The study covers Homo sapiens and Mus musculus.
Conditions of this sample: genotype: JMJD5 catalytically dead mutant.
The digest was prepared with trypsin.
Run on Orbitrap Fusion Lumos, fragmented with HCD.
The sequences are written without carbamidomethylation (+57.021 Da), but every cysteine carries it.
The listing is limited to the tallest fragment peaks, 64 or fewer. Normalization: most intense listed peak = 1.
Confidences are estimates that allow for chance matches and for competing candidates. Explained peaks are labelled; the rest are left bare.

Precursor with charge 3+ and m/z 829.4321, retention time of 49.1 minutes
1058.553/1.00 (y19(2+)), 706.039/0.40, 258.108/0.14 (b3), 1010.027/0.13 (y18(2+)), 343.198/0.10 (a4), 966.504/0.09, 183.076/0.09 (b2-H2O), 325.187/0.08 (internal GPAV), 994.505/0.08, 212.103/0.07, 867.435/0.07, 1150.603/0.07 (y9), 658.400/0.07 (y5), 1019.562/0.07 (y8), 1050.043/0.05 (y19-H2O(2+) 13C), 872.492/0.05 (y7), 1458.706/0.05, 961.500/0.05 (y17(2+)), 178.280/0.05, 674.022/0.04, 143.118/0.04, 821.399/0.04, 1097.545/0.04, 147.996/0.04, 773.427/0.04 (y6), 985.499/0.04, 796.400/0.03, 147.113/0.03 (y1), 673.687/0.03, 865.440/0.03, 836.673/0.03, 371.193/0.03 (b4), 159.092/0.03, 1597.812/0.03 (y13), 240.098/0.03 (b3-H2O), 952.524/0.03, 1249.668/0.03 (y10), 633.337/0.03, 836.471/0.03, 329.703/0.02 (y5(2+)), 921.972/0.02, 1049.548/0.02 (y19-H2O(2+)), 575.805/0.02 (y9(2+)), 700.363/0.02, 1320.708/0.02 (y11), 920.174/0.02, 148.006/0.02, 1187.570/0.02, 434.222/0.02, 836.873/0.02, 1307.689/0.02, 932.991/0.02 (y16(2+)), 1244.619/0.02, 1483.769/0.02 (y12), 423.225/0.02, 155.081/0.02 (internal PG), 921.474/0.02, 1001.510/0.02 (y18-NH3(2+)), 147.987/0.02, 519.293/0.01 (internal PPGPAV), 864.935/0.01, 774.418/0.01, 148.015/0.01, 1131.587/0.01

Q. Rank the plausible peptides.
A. EAGIPPGPAVNYAVMFVDNRIQK [0.99]